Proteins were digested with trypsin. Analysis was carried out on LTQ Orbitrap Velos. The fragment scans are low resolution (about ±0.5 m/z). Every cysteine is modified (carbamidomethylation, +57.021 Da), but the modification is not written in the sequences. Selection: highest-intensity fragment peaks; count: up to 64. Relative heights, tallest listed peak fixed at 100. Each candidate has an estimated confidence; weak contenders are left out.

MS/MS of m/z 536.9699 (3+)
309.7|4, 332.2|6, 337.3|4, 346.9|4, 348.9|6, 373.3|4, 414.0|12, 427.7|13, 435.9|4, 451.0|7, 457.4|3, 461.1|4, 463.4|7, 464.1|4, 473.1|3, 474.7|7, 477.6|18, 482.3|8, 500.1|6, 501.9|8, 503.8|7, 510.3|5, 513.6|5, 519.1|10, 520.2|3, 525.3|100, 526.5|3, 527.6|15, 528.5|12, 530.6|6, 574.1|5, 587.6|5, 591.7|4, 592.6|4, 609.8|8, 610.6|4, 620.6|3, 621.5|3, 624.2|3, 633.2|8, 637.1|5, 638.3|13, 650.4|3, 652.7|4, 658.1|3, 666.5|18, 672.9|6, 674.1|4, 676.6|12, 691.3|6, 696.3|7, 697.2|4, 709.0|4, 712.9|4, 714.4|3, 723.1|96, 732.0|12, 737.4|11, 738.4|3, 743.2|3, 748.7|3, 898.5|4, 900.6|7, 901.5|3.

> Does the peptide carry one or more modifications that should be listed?
None.

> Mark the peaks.
y3+ +LLK: 373.3
y4+ +H: 510.3
y5+ +Q: 638.3
y6+ +V: 737.4
y7+ +Y: 900.6
y11++: 676.6
b12++: 732.0
b7-H2O++: 427.7
b11-H2O++: 666.5
b12-H2O++: 723.1
b8-H2O++ or b8-NH3++: 477.6
y6+ isotope: 738.4
y7+ isotope: 901.5

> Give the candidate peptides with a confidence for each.
EQSHKVYVQHLLK - 99%

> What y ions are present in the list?
y3, y4, y5, y6, y7 and y11.

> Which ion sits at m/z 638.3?
m/z 638.3: y5+, the last 5 residues (QHLLK), charge 1+.

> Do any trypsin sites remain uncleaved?
The chain stayed uncut after K5, which makes 1.

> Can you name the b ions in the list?
b12.